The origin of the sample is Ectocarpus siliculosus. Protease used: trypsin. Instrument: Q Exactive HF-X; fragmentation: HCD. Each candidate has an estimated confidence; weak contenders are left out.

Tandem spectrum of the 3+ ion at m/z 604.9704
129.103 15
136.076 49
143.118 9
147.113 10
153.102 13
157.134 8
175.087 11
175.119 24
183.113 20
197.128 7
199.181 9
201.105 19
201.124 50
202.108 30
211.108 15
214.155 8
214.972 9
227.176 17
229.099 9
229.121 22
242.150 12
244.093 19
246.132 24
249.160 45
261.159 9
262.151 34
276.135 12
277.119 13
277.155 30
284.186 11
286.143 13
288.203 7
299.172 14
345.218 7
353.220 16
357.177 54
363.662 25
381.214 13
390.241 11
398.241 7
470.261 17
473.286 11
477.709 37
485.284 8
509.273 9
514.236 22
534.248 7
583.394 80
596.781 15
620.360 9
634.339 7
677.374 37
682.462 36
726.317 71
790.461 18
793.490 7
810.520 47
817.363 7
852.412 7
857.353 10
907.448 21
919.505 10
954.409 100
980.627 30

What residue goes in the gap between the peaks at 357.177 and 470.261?
Taking the difference yields 113.084, in agreement with leucine or isoleucine (L/I), residue mass 113.084.

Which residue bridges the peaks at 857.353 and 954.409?
The step is 97.056; proline (P) has residue mass 97.053 and matches it.

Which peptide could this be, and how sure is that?
LDQLIYIPMPDHDSR (99%)

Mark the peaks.
175.119 -> y1, 262.151 -> y2, 514.236 -> y4, 726.317 -> y6, 363.662 -> y6++, 857.353 -> y7, 954.409 -> y8, 477.709 -> y8++, 534.248 -> y9++, 229.121 -> b2, 357.177 -> b3, 470.261 -> b4, 211.108 -> b2-H2O, 201.124 -> a2, 390.241 -> int LIY, 136.076 -> imm. Y

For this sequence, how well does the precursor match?
m/z (calc) = 604.9698; error = +1.0 ppm.

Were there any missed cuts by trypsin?
It has none.

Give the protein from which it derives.
Uncharacterized protein (Esi_0010_0010, D8LBW0), residues 659 to 673.

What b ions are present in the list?
b2, b3 and b4.